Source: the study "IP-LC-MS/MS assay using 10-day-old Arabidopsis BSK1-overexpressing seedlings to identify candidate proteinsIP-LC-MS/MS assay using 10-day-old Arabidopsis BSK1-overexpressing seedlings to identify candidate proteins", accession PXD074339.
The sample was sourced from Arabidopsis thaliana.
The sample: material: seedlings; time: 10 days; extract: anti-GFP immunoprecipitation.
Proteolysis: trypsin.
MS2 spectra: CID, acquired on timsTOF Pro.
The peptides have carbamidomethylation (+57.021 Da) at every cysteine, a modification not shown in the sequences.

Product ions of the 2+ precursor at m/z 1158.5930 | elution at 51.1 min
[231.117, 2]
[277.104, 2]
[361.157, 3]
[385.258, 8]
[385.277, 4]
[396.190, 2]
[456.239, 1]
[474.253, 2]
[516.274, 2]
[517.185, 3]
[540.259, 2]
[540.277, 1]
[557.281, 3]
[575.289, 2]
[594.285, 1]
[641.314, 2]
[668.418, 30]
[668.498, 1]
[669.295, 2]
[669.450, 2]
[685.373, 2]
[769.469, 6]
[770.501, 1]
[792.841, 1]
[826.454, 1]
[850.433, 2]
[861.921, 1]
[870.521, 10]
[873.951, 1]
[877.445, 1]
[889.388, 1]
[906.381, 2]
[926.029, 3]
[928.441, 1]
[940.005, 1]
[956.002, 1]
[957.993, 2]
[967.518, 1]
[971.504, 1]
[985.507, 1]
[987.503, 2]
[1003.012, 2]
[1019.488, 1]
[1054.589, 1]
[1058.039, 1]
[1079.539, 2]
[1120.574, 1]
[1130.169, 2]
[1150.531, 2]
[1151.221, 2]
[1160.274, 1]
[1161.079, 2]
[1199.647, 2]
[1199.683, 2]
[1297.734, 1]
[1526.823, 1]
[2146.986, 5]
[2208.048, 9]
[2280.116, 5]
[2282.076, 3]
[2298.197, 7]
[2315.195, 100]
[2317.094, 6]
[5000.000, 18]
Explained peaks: 385.258: y3 +PIR | 668.418: y6 +PSV | 769.469: y7 +T | 870.521: y8 +T | 1297.734: y12 | 361.157: b3 +QTM | 474.253: b4 +L | 575.289: b5 +T | 906.381: b8 +TDD | 1019.488: b9 +L | 456.239: b4-H2O | 557.281: b5-H2O | 889.388: b8-NH3
Match: QTMLTTDDLVDNVTTPSVPIR
Estimated confidence: 0.90
Lower-ranked matches: nothing close
Theoretical neutral mass: 2315.1679 Da
Precursor mass error: +1.5 ppm
Share of listed intensity explained: 24%
Backbone bonds with an ion: 9 of 20
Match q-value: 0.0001
Residues the ladder does not order: Q1-M3, T6-D8, V10-V13, P16-V18, P19-R21